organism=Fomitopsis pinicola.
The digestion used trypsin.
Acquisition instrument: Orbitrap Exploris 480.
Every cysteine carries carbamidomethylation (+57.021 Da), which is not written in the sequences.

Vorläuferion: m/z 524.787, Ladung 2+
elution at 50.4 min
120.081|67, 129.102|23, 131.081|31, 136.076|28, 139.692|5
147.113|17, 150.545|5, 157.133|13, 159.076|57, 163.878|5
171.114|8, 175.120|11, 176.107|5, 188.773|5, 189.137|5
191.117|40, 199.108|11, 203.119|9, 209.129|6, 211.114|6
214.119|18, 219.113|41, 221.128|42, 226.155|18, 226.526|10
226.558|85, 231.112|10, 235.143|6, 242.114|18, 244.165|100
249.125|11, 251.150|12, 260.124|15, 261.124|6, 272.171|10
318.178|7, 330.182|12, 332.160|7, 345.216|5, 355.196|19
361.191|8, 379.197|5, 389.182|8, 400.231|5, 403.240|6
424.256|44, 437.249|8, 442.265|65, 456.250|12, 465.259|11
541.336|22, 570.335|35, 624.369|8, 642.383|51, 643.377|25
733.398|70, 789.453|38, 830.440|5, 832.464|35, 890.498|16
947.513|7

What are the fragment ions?
y2	244.17
immonium F	120.08
y4	442.27
b2	159.08
y6	642.38
y4-H2O	424.26
int(TF-CO)	221.13
y7	789.45
a2	131.08
y1-H2O	129.10
y5	541.34
y2-H2O	226.16
b3-H2O	242.11
y1	147.11
y8	890.50
b3	260.12
int(PT)	199.11
int(TF)	249.13
y9-H2O²⁺	465.26
int(TF-H2O)	231.11
int(PT-CO)	171.11
b4-H2O	389.18
y6-H2O	624.37
y9	947.51
y3	345.22

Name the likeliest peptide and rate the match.
TGTFTVPTPK (99%)

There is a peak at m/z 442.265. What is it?
The ion at m/z 442.265 is y4, corresponding to the last 4 residues (PTPK), charge 1+.

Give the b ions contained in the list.
b2 and b3.

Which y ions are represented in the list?
y1, y2, y3, y4, y5, y6, y7, y8 and y9.

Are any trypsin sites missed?
The peptide contains none.